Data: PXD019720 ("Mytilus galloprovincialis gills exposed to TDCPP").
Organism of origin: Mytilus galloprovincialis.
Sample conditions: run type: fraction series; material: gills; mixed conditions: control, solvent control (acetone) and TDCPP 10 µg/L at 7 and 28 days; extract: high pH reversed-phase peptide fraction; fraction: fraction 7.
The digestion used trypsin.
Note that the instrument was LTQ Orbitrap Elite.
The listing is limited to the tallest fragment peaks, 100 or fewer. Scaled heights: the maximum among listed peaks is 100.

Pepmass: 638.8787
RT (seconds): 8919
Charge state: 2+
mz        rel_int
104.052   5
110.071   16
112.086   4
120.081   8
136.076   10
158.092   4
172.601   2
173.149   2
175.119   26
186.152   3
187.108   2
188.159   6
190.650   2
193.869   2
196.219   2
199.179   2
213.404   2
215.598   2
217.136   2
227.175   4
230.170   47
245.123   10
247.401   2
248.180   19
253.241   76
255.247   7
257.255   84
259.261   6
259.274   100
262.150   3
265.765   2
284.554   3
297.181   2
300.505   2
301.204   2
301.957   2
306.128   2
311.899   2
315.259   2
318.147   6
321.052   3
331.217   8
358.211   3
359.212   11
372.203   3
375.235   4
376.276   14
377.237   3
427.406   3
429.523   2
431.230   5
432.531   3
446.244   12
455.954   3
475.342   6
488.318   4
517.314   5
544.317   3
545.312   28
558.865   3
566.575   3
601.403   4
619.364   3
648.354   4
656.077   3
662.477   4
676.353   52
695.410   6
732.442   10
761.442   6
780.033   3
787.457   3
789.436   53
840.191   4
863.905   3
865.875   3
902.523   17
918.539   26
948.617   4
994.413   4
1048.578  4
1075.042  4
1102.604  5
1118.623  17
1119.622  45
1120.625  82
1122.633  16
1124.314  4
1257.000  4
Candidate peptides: {"[+229.1629]-ESVMILLSR": "very high"}
PTMs: a TMT 6/10/11-plex tag on the N-terminus | Molecular formula: C53[13C]4H102N13[15N]O16S | Calculated monoisotopic mass: 1275.7423 Da | Mass error: +0.4 ppm | Explained intensity: 36% | Source protein: Sepiapterin reductase (MGAL_10B085214, A0A8B6H4Y6) | Stretches of unproven order: none
Fragment matches:
mz,ion
104.052,immonium M
112.086,immonium R-NH3
158.092,y1-NH3
175.119,y1
230.170,tag ion
245.123,y2-NH3
262.150,y2
301.204,y5++
318.147,int. SVM
331.217,a1
358.211,y3-NH3
359.212,b1
375.235,y3
431.230,int. SVMI
446.244,b2
488.318,y4
517.314,a3
545.312,b3
601.403,y5
648.354,a4
676.353,b4
732.442,y6
761.442,a5
789.436,b5
902.523,b6
918.539,y8